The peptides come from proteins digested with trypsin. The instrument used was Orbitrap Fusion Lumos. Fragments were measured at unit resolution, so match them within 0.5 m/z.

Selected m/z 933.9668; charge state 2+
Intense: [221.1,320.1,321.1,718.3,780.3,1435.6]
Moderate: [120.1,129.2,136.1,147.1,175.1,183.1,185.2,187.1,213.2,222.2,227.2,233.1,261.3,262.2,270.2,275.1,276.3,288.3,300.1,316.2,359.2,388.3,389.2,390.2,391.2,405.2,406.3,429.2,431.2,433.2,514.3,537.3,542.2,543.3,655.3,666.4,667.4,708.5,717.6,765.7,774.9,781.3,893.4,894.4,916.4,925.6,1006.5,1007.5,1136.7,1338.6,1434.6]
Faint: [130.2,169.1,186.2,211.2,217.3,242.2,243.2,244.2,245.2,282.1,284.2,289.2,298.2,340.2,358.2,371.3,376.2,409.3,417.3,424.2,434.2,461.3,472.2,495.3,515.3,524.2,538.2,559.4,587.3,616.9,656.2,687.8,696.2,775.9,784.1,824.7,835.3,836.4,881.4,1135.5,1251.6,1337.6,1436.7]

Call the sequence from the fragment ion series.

The precursor sits at m/z 933.9668 with charge 2+, so the neutral mass is 1865.919 Da.

y ions: C-terminus first, starting mass water plus a proton (19.018):
y1 175.1: +156.1 = R
y2 262.2: +87.1 = S
y3 390.2: +128.0 = K/Q
y4 537.3: +147.1 = F
y5 666.4: +129.1 = E
y6 780.3: +113.9 = N
y7 893.4: +113.1 = L/I
y8 1006.5: +113.1 = L/I
y9 1135.5: +129.0 = E
y11 1337.6: +202.1 = possibly A + M, or D + S, or T + T
y12 1434.6: +97.0 = P
Delta mass, final y ion to intact peptide (MH+): 432.3 = an unread stretch

Here is the b series, read from the N-terminus and starting from a proton (1.007):
b2 221.1: +220.1 = possibly G + Y
b3 320.1: +99.0 = V
b4 433.2: +113.1 = L/I

From these steps alone: (220.1 Da)VLP(202.1 Da)ELLNEF(K/Q)SR. L = Leu or Ile.

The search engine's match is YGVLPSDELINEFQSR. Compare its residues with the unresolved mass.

YG accounts for the 220.1 gap (calc. 220.085).
SD accounts for the 202.1 gap (calc. 202.059).
Peptide mass: 1865.916 Da (calculated).

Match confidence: 99%
Peaks accounted for:
175.1 y1
262.2 y2
390.2 y3
537.3 y4
666.4 y5
780.3 y6
893.4 y7
1006.5 y8
1135.5 y9
1337.6 y11
1434.6 y12
718.3 y12++
774.9 y13++
221.1 b2
320.1 b3
433.2 b4
245.2 y2-NH3
405.2 a4
120.1 F immonium
434.2 b4 13C
781.3 y6 13C